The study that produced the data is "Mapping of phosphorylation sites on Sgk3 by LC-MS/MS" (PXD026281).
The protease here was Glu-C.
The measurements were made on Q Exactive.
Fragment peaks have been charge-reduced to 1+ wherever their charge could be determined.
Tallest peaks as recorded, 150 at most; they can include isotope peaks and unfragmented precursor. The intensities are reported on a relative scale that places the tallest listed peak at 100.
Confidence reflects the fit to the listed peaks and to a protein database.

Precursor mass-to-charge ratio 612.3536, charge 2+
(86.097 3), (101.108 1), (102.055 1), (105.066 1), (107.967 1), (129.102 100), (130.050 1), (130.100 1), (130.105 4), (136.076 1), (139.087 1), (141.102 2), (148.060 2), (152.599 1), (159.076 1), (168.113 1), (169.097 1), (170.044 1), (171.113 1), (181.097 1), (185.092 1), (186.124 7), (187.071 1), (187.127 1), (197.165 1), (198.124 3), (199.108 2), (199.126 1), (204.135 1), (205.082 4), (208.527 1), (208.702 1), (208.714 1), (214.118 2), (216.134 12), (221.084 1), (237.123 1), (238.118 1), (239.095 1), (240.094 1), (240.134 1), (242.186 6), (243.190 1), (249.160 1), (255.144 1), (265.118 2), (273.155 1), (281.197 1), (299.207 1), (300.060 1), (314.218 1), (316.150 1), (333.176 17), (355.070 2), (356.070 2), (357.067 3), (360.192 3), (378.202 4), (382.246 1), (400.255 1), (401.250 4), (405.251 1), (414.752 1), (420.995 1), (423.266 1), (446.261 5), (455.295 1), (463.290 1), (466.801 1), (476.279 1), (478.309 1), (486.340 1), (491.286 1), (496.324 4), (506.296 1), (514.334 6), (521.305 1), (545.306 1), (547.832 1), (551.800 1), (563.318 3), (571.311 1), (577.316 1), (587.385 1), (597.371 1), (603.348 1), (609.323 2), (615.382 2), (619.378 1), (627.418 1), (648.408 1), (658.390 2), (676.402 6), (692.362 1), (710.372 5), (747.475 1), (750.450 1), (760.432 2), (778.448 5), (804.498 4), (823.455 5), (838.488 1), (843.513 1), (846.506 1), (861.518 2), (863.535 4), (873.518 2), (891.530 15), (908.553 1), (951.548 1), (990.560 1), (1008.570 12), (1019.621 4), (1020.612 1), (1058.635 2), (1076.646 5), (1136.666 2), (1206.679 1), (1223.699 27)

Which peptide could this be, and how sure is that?
SKGKITYLKGE
Chance of being right: 99%

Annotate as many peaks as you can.
148.06 y(1)+, 205.08 y(2)+, 333.18 y(3)+, 446.26 y(4)+, 609.32 y(5)+, 710.37 y(6)+, 823.46 y(7)+, 951.55 y(8)+, 476.28 y(8)++, 1008.57 y(9)+, 1136.67 y(10)+, 216.13 b(2)+, 273.16 b(3)+, 401.25 b(4)+, 514.33 b(5)+, 615.38 b(6)+, 778.45 b(7)+, 891.53 b(8)+, 1019.62 b(9)+, 1076.65 b(10)+, 130.05 y(1)-H2O+, 187.07 y(2)-H2O+, 316.15 y(3)-NH3+, 692.36 y(6)-H2O+, 990.56 y(9)-H2O+, 198.12 b(2)-H2O+, 199.11 b(2)-NH3+, 255.14 b(3)-H2O+, 496.32 b(5)-H2O+, 249.16 b(5)-NH3++, 597.37 b(6)-H2O+, 760.43 b(7)-H2O+, 873.52 b(8)-H2O+, 1058.64 b(10)-H2O+, 486.34 a(5)+, 587.39 a(6)+, 750.45 a(7)+, 863.54 a(8)+, 603.35 prec-H2O++, 1223.70 prec+, 186.12 internal KG, 237.12 internal TY-CO, 242.19 internal KI, 265.12 internal TY, 299.21 internal GKI, 314.22 internal KGK, 360.19 internal ITY-H2O, 378.20 internal ITY, 400.26 internal GKIT, 405.25 internal YLK, 491.29 internal ITYL, 506.30 internal KITY, 86.10 L/I immonium, 101.11 K immonium, 102.06 E immonium, 136.08 Y immonium, 187.13 internal KG iso1, 199.13 b(2)-H2O+ iso1, 243.19 internal KI iso1

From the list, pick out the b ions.
b2, b3, b4, b5, b6, b7, b8, b9 and b10.

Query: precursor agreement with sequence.
The theoretical m/z is 612.3533, which gives an error of +0.4 ppm.

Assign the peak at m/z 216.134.
m/z 216.134 is identified as b(2)+, representing the first 2 residues (SK), charge 1+.